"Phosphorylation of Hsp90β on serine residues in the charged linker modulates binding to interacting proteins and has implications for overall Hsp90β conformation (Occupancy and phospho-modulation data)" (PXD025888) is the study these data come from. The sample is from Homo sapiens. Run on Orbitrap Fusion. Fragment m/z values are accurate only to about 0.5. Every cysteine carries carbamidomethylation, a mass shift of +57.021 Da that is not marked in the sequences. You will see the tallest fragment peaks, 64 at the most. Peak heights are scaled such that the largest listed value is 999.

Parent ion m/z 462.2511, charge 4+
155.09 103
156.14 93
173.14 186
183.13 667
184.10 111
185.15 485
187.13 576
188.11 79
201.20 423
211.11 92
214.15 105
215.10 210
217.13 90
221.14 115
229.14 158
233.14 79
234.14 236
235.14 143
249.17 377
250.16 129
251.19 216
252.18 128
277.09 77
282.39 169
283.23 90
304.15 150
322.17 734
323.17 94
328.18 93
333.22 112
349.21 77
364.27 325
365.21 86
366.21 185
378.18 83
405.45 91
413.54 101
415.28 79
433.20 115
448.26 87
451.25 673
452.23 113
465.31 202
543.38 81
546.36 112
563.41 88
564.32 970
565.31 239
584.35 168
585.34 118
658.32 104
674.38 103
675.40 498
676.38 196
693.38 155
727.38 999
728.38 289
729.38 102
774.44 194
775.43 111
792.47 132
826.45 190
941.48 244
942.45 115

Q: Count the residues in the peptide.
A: Peptide length = 15 residues.

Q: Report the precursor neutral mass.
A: Taking the proton mass 1.00728 off the m/z and then multiplying by 4 gives 1844.975 Da.

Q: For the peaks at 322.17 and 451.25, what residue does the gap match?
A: The gap comes to 129.08. The residue that fits is glutamate (E), residue mass 129.04.

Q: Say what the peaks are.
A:
- 185.15: y_1
- 201.20: a_2
- 211.11: b_2-H2O
- 229.14: b_2
- 304.15: y_2-H2O
- 322.17: y_2
- 328.18: b_3
- 364.27: y_5++
- 433.20: y_3-H2O
- 451.25: y_3
- 452.23: y_3 M+1
- 564.32: y_4
- 565.31: y_4 M+1
- 675.40: b_6-H2O
- 693.38: b_6
- 727.38: y_5
- 728.38: y_5 M+1
- 774.44: b_7-H2O
- 775.43: b_7-H2O M+1
- 792.47: b_7
- 826.45: y_6
- 941.48: y_7
- 942.45: y_7 M+1

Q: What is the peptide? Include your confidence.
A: EVVNK[Label:13C(6)15N(2)]DVLDVYIEHR[Label:13C(6)15N(4)]
Reliability: 99%

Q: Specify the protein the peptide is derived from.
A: DNA replication licensing factor MCM7 (MCM7, P33993), residues 92 to 106.

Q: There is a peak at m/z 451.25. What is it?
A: The identity of the m/z 451.25 peak is y_3: the last 3 residues (EHR), charge 1+.